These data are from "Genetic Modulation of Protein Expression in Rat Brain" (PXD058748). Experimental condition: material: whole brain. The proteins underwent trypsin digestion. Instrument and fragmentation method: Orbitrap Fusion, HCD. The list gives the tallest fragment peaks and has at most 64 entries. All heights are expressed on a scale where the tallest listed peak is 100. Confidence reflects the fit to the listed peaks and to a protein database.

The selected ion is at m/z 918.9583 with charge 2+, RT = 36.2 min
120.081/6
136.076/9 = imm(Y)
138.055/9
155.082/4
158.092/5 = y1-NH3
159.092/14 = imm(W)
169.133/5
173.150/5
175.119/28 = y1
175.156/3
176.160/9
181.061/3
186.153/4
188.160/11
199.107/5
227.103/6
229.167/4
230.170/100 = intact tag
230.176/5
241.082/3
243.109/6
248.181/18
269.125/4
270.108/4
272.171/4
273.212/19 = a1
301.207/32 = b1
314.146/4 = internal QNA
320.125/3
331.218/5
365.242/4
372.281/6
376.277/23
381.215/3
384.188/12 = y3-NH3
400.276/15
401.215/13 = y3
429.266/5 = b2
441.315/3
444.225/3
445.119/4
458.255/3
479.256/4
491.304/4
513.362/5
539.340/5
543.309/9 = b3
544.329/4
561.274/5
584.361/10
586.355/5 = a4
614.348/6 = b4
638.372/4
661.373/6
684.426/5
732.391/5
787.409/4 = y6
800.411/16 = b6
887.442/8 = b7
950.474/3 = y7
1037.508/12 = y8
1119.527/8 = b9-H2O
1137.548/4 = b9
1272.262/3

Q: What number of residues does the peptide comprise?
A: The peptide is 14 residues long.

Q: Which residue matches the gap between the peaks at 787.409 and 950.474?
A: Taking the difference yields 163.065, in agreement with tyrosine (Y), residue mass 163.063.

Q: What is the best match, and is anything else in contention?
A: (tmt)-AQNAADSYSWIPER
Confidence: 99%

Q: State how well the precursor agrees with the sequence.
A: m/z (calc) = 918.9575; error = +0.8 ppm.

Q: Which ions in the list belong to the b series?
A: b1, b2, b3, b4, b6, b7 and b9.

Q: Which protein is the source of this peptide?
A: Complement component C1q receptor (Cd93, Q9ET61), residues 612 to 625.